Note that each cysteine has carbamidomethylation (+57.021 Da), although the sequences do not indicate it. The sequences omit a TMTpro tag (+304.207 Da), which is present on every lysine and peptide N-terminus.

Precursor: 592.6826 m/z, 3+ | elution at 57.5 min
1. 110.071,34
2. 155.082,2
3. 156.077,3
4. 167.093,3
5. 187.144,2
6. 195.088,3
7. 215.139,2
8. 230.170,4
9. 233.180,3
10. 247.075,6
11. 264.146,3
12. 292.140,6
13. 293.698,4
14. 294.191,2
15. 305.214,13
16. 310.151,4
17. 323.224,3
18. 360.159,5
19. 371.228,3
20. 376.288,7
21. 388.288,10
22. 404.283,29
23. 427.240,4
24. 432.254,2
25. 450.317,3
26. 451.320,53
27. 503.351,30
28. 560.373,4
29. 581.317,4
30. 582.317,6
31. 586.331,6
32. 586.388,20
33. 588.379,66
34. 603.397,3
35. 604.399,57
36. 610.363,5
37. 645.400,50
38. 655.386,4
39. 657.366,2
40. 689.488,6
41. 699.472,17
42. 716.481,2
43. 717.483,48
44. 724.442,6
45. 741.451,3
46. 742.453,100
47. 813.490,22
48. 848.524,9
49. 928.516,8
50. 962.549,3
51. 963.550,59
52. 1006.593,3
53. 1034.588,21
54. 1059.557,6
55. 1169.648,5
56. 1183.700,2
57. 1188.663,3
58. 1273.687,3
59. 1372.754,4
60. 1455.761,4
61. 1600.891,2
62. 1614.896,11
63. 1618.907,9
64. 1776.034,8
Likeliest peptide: VVTLMDAPGHK (prob. 99%)
Molecular formula: C67[13C]14H136N16[15N]4O21S; Cleavages seen: 10 of 10; Order not fixed by the main ion series: none
Peak labels: [(742.453, "y4"), (588.379, "y2"), (963.550, "b6"), (604.399, "b3"), (451.320, "y1"), (645.400, "y3"), (717.483, "b4"), (110.071, "Imm-H"), (503.351, "b2"), (404.283, "b1"), (813.490, "y5"), (1034.588, "b7"), (586.388, "b3-18"), (699.472, "b4-18"), (305.214, "intact tag"), (848.524, "b5"), (1776.034, "precursor"), (928.516, "y6"), (376.288, "a1"), (247.075, "int MD"), (1059.557, "y7"), (292.140, "int PGH"), (724.442, "y4-18"), (689.488, "a4"), (360.159, "int LMD"), (1372.754, "y10"), (1188.663, "b9"), (1273.687, "y9"), (167.093, "int GH-28"), (195.088, "int GH"), (1006.593, "a7"), (215.139, "int TL"), (187.144, "int TL-28"), (155.082, "int PG")]

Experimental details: In terms of species, the sample is from Rattus norvegicus. Experimental condition: material: hippocampus; time: aged (70 weeks old at start); tmt mix: ethanol gavage and water gavage rats; fraction: 12. enzyme=trypsin. MS used: Q Exactive HF.